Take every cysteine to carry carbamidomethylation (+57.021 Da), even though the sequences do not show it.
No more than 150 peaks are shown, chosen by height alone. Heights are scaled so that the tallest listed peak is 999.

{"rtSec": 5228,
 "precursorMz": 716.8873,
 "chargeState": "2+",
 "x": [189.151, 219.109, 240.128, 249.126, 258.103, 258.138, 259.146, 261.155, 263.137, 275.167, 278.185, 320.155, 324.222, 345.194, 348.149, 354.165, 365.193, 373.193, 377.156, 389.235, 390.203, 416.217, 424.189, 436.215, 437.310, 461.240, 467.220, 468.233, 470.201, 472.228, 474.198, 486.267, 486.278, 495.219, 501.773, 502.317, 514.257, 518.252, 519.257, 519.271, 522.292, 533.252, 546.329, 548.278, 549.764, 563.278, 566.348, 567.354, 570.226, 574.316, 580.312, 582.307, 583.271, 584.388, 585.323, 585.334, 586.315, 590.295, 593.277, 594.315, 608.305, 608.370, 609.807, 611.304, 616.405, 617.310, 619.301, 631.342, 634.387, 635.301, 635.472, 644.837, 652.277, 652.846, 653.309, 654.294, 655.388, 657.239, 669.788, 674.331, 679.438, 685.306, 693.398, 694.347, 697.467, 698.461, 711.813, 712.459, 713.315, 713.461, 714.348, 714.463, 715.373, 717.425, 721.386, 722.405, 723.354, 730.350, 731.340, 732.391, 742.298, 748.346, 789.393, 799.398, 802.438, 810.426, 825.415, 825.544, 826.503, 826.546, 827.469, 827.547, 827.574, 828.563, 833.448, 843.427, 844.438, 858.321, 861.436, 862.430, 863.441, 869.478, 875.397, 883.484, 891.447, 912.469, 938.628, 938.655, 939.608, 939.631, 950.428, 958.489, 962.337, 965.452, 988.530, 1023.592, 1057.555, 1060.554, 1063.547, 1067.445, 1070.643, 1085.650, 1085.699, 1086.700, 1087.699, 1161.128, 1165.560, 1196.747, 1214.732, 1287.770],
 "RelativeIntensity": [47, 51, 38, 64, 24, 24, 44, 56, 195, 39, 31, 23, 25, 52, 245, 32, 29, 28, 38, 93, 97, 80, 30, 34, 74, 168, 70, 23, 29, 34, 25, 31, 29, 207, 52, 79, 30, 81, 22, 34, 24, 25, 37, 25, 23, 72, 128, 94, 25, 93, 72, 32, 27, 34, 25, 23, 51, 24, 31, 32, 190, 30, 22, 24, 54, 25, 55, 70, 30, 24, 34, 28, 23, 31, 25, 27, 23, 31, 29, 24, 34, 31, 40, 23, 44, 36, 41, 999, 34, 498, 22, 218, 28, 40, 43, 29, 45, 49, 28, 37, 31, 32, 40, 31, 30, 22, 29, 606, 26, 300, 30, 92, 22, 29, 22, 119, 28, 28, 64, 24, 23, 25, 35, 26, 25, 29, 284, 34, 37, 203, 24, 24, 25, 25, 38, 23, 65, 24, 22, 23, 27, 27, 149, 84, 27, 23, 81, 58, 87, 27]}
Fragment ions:
- b_2, 261.155
- y_2, 263.137
- b_4, 518.252
- b_4 isotope, 519.257
- b_5, 631.342
- b_6, 732.391
- y_7, 802.438
- b_7-H2O, 843.427
- b_7-H2O isotope, 844.438
- b_7, 861.436
- b_8, 958.489
- b_9, 1057.555
Suggested sequence: FLQELTEPVIPF (confidence 0.75)
Observed mass: 1431.760 Da

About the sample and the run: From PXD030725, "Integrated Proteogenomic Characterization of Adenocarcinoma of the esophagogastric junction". The sample was taken from Homo sapiens. The sample: material: esophagogastric junction tissue. Cleaved with trypsin. Spectrometer: autoflex.